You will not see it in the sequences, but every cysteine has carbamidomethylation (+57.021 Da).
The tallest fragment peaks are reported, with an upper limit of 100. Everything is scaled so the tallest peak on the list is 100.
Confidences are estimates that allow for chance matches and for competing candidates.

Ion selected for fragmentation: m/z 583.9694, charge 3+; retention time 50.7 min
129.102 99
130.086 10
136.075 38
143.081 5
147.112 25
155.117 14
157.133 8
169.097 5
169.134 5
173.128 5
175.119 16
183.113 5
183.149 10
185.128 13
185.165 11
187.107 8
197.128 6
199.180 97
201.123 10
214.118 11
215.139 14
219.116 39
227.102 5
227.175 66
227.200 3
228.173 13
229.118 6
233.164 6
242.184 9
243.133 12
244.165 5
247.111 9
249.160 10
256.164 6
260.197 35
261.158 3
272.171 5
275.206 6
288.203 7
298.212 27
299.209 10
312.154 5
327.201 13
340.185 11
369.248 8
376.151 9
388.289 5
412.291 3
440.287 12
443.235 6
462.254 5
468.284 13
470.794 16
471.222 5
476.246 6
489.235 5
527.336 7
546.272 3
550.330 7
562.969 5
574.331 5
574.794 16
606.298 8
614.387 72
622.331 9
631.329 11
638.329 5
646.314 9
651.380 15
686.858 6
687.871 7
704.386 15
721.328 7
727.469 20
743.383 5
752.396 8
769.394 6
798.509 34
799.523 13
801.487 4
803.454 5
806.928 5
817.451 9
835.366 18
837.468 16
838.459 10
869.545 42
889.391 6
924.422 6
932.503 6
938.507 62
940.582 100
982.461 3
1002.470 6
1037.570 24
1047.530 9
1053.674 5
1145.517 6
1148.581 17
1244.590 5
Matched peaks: y1 +K at 147.112, y2 +L at 260.197, y4 +SD at 462.254, y6 +NK at 704.386, y7 +V at 803.454, y8 +E at 932.503, y9 +D at 1047.530, y10 +T at 1148.581, y10^2+ at 574.794, y11^2+ +I at 631.329, y12^2+ +L at 687.871, y13^2+ +E at 752.396, b2 +M[Oxidation]V at 247.111, b3 +E at 376.151, b4 +L at 489.235, y1-H2O at 129.102, y1-NH3 at 130.086, y2-H2O at 242.184, y11-H2O^2+ at 622.331, y13-H2O^2+ at 743.383, b2-CH4SO at 183.113, b3-CH4SO at 312.154, b4-H2O at 471.222, a2 at 219.116
Proposed sequence: M[Oxidation]VELITDEVNKSDLK, 99%
PTMs: oxidation on M1
Elemental formula: C74H128N18O28S
Monoisotopic mass: 1748.8866 Da
Matched intensity: 25%
Bonds covered: 11 of 14
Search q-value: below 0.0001
From protein: Small ribosomal subunit protein eS1 (100115751, A0A7M7LJ09)
Location: 171-185
Precursor neutral mass: 1748.886 Da
Apparently also in the isolation window: LLAAAIPELKK/2 at m/z 583.88, with b2 at 227.175, y2 at 275.206, b3 at 298.212, b4 at 369.248, y3 at 388.289, b5 at 440.287, y5 at 614.387, y6 at 727.469, y7 at 798.509, y8 at 869.545, y9 at 940.582

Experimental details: The specimen is from Nasonia vitripennis. Digestion enzyme: trypsin. MS instrument: Q Exactive HF.